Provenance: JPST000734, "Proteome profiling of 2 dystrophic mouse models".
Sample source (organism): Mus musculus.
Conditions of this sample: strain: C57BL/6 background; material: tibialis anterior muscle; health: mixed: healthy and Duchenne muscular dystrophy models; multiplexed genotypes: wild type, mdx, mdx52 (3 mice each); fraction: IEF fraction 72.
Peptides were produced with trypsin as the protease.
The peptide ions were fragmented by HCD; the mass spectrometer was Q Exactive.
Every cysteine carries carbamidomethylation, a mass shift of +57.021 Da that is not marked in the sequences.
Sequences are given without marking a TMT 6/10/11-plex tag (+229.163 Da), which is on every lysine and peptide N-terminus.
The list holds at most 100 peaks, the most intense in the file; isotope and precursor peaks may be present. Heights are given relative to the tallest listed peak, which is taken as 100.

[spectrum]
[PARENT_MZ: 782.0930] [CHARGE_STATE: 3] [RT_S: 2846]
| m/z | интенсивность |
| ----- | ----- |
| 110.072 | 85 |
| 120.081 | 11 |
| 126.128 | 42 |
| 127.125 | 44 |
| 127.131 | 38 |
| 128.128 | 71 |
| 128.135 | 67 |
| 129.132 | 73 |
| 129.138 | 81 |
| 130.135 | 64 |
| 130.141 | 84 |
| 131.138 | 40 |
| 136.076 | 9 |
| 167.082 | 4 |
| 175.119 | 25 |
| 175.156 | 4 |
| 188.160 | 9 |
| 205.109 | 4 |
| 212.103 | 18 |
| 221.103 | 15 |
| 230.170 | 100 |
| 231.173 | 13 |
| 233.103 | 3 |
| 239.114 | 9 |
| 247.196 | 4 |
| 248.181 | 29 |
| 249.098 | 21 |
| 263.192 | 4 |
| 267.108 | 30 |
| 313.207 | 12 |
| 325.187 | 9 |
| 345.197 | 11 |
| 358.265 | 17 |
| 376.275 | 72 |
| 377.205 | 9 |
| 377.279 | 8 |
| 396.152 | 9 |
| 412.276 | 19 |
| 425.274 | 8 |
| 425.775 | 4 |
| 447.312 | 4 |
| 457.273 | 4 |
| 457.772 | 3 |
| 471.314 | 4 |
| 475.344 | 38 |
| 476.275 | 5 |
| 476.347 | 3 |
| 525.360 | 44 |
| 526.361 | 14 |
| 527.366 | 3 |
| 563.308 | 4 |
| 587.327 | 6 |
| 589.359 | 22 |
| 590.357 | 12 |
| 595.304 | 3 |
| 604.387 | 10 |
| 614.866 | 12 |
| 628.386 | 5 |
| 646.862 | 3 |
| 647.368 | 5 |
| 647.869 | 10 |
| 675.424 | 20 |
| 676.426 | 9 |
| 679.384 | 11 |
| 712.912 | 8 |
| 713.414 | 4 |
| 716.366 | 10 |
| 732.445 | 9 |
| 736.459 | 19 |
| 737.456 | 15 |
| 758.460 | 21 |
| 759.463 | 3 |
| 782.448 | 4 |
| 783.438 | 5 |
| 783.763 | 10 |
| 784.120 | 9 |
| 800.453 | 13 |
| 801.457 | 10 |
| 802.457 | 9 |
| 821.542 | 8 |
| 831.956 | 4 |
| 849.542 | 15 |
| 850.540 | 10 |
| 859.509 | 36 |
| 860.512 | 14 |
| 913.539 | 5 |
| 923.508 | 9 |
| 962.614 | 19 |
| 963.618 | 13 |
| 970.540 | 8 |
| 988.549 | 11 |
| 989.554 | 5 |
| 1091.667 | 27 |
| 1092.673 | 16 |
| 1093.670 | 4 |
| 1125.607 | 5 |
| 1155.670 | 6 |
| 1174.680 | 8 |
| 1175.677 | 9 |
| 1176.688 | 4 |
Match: M[Oxidation]VLPNLLEHETM[Oxidation]AEVK
How sure: near certain
Close rivals: nothing close
Molecular formula: C97[13C]8H176N22[15N]2O31S2 | Monoisotopic mass: 2343.2584 Da | Bond coverage: 12 of 15 | From protein: Secreted frizzled-related protein 1 (Sfrp1, Q8C4U3) | Location: 76-91 | Precursor neutral mass: 2343.257 Da | Order not shown by the fragments: P4-N5, L7-E8, T11-M12
Annotated peaks: 376.275 [y1], 475.344 [y2], 604.387 [y3], 675.424 [y4], 923.508 [y6], 595.304 [y8 2+], 716.366 [y10 2+], 377.205 [b1], 476.275 [b2], 589.359 [b3], 800.453 [b5], 913.539 [b6], 1155.670 [b8], 646.862 [b9 2+], 358.265 [y1-H2O], 758.460 [y5-CH4SO], 859.509 [y6-CH4SO], 988.549 [y7-CH4SO], 1125.607 [y8-CH4SO], 563.308 [y8-CH4SO 2+], 412.276 [b2-CH4SO], 525.360 [b3-CH4SO], 736.459 [b5-CH4SO], 849.542 [b6-CH4SO], 1091.667 [b8-CH4SO], 325.187 [internal LPN], 396.152 [internal EHE], 110.072 [imm(H)], 230.170 [tag ion], 126.128 [reporter], 127.125 [reporter], 127.131 [reporter], 128.128 [reporter], 128.135 [reporter], 129.132 [reporter], 129.138 [reporter], 130.135 [reporter], 130.141 [reporter], 131.138 [reporter], 231.173 [tag ion isotope], 377.279 [y1 isotope], 476.347 [y2 isotope], 526.361 [b3-CH4SO isotope], 527.366 [b3-CH4SO 2nd isotope], 590.357 [b3 isotope], 647.368 [b9 2+ isotope], 676.426 [y4 isotope], 737.456 [b5-CH4SO isotope], 759.463 [y5-CH4SO isotope], 801.457 [b5 isotope], 802.457 [b5 2nd isotope], 850.540 [b6-CH4SO isotope], 860.512 [y6-CH4SO isotope], 989.554 [y7-CH4SO isotope], 1092.673 [b8-CH4SO isotope], 1093.670 [b8-CH4SO 2nd isotope]